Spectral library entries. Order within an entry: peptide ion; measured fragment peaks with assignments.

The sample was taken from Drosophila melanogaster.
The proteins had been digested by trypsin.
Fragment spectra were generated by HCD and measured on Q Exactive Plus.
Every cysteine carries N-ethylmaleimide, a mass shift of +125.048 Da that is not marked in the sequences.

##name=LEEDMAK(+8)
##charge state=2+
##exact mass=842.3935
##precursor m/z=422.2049
│ peak │ m/e │ abundance │ ion │
│ 1 │ 86.097 │ 100 │ Imm-L/I │
│ 2 │ 215.139 │ 25 │ a2+ │
│ 3 │ 72.082 │ 19 │  │
│ 4 │ 601.275 │ 14 │ y5+ │
│ 5 │ 243.134 │ 13 │ b2+ │
│ 6 │ 70.066 │ 11 │  │
│ 7 │ 129.103 │ 10 │  │
│ 8 │ 137.117 │ 7 │ y1-H2O+ │
│ 9 │ 155.127 │ 7 │ y1+ │
│ 10 │ 730.318 │ 6 │ y6+ │
│ 11 │ 102.056 │ 6 │ Imm-E │
│ 12 │ 289.170 │ 6 │  │
│ 13 │ 84.082 │ 6 │  │
│ 14 │ 90.095 │ 5 │  │
│ 15 │ 110.072 │ 5 │  │
│ 16 │ 226.164 │ 4 │ y2+ │
│ 17 │ 84.045 │ 4 │ Imm-E-H2O │
│ 18 │ 357.205 │ 4 │ y3+ │
│ 19 │ 147.113 │ 4 │  │
│ 20 │ 143.118 │ 4 │  │
│ 21 │ 185.128 │ 4 │  │
│ 22 │ 173.092 │ 4 │  │
│ 23 │ 86.061 │ 4 │  │
│ 24 │ 63.459 │ 4 │  │
│ 25 │ 74.061 │ 4 │  │
│ 26 │ 175.119 │ 4 │  │
│ 27 │ 197.129 │ 4 │  │
│ 28 │ 472.233 │ 3 │ y4+ │
│ 29 │ 136.076 │ 3 │  │
│ 30 │ 171.113 │ 3 │  │
│ 31 │ 104.053 │ 3 │ Imm-M │
│ 32 │ 157.134 │ 3 │  │
│ 33 │ 101.072 │ 3 │  │
│ 34 │ 350.711 │ 3 │  │
│ 35 │ 137.104 │ 3 │  │
│ 36 │ 173.129 │ 3 │  │
│ 37 │ 413.745 │ 2 │  │
│ 38 │ 583.263 │ 2 │ y5-H2O+ │
│ 39 │ 131.118 │ 2 │  │
│ 40 │ 201.124 │ 2 │  │
//
Confidence: confident, 99%

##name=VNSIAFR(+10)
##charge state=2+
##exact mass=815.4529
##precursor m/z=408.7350
│ peak │ m/e │ abundance │ ion │
│ 1 │ 72.082 │ 100 │ Imm-V │
│ 2 │ 86.097 │ 31 │ Imm-L/I │
│ 3 │ 403.233 │ 23 │ y3+ │
│ 4 │ 603.350 │ 21 │ y5+ │
│ 5 │ 214.119 │ 16 │ b2+ │
│ 6 │ 120.081 │ 13 │ Imm-F │
│ 7 │ 70.066 │ 11 │  │
│ 8 │ 358.701 │ 10 │  │
│ 9 │ 129.103 │ 9 │  │
│ 10 │ 303.214 │ 8 │  │
│ 11 │ 197.092 │ 8 │ b2-NH3+ │
│ 12 │ 717.393 │ 7 │ y6+ │
│ 13 │ 516.318 │ 7 │ y4+ │
│ 14 │ 185.128 │ 7 │ y1+ │
│ 15 │ 169.097 │ 6 │  │
│ 16 │ 84.045 │ 6 │  │
│ 17 │ 369.214 │ 6 │  │
│ 18 │ 84.082 │ 5 │  │
│ 19 │ 175.119 │ 5 │  │
│ 20 │ 173.129 │ 5 │ internal SI-CO │
│ 21 │ 201.124 │ 5 │ internal SI │
│ 22 │ 186.124 │ 5 │ a2+ │
│ 23 │ 332.196 │ 4 │ y2+ │
│ 24 │ 283.141 │ 4 │ b3-H2O+ │
│ 25 │ 401.722 │ 4 │  │
│ 26 │ 90.095 │ 4 │  │
│ 27 │ 136.076 │ 4 │  │
│ 28 │ 147.113 │ 3 │  │
│ 29 │ 74.061 │ 3 │  │
│ 30 │ 137.117 │ 3 │  │
│ 31 │ 350.196 │ 3 │ y6-H2O++ │
│ 32 │ 301.151 │ 3 │ b3+ │
│ 33 │ 591.326 │ 3 │  │
│ 34 │ 229.119 │ 3 │  │
│ 35 │ 155.118 │ 3 │  │
│ 36 │ 183.113 │ 3 │ internal SI-H2O │
│ 37 │ 249.159 │ 3 │  │
│ 38 │ 191.118 │ 3 │  │
│ 39 │ 97.240 │ 3 │  │
│ 40 │ 351.204 │ 3 │  │
//
Confidence: confident, 99%